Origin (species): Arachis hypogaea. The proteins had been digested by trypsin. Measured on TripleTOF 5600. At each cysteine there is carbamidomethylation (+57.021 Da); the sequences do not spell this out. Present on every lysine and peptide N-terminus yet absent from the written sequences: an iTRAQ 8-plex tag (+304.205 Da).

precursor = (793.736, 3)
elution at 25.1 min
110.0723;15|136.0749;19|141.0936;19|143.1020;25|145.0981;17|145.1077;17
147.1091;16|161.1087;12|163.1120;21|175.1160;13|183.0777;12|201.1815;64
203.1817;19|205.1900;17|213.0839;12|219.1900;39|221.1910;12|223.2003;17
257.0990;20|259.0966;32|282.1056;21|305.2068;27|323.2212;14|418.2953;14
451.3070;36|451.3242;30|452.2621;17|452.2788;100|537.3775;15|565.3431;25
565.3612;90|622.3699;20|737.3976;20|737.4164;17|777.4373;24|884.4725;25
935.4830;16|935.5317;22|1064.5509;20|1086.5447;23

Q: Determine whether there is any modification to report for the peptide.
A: None.

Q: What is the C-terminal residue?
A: Lysine, K.

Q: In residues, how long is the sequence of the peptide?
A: It contains 16 residues.

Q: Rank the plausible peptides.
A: FLPDSAETQDSFDGNK (very strong, 99%)

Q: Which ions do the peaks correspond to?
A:
b1: 452.28
b2: 565.36
y1: 451.32
y5: 884.47
b4: 777.44
y7: 1086.54
b6: 935.53
b7: 1064.55
y4: 737.42
a2: 537.38

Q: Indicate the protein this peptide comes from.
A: Low-temperature-induced 65 kDa protein (Ahy_A09g042483, A0A445BG34), residues 352 to 367.

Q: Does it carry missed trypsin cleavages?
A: Missed sites: 0.